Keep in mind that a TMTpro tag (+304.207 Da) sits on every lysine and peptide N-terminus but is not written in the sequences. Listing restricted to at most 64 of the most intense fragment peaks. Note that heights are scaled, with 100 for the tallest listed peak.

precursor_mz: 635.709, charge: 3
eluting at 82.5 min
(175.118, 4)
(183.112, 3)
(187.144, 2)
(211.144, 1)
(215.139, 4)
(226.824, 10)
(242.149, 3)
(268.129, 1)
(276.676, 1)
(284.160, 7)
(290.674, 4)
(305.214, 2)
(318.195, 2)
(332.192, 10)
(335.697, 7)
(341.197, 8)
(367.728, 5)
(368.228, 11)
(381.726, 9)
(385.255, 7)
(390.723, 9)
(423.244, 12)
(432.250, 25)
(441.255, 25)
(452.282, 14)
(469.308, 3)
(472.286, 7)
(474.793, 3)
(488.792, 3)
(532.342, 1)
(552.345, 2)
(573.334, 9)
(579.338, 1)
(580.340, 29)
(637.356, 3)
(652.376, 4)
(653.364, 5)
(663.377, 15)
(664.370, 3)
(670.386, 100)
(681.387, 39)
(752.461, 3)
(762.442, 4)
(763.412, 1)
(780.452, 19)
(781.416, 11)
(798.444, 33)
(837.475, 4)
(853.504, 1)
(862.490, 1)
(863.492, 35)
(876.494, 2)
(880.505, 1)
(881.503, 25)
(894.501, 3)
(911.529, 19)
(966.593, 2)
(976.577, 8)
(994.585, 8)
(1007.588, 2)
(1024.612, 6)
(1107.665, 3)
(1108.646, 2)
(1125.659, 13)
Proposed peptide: FQTVTLLQPTSPLR
Est. probability: 99%
Could also be: none
Modifications: only the fixed ones
Formula: C81[13C]7H146N20[15N]2O24
Theoretical neutral mass: 1904.1056 Da
Matched intensity: 76%
Bond coverage: 12 of 13
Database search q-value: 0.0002
Measured neutral mass: 1904.105 Da
Residues whose order the peaks leave open: P12-L13
Peak identities: {"y(1) +R": 175.118, "y(3) +PL": 385.255, "y(4) +S": 472.286, "y(5) +T": 573.334, "y(6) +P": 670.386, "y(6)++": 335.697, "y(7) +Q": 798.444, "y(8) +L": 911.529, "y(9) +L": 1024.612, "y(10) +T": 1125.659, "b(1) +F": 452.282, "b(2) +Q": 580.340, "b(3) +T": 681.387, "b(4) +V": 780.452, "b(5) +T": 881.503, "b(6) +L": 994.585, "b(7) +L": 1107.665, "y(3)-NH3": 368.228, "y(6)-H2O": 652.376, "y(6)-NH3": 653.364, "y(7)-NH3": 781.416, "y(7)-H2O++": 390.723, "y(8)-NH3": 894.501, "y(9)-NH3": 1007.588, "b(3)-H2O": 663.377, "b(4)-H2O": 762.442, "b(5)-H2O": 863.492, "b(6)-H2O": 976.577, "a(2)": 552.345, "a(4)": 752.461, "a(5)": 853.504, "a(6)": 966.593, "int TL-CO": 187.144, "int PL": 211.144, "int TL": 215.139, "int LQ": 242.149, "intact tag": 305.214}

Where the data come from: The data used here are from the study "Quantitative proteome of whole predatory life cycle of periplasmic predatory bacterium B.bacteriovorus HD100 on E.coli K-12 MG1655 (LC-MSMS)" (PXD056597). The sample was taken from Bdellovibrio bacteriovorus HD100. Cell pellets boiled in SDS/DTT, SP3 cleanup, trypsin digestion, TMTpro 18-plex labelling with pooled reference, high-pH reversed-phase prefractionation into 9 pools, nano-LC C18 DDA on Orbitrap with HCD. Experimental condition: strain: HD100 and K-12 MG1655; material: cell pellet; genotype: wild type; medium: Ca/HEPES buffer. Protein cleavage by trypsin. MS instrument: Orbitrap Fusion Lumos.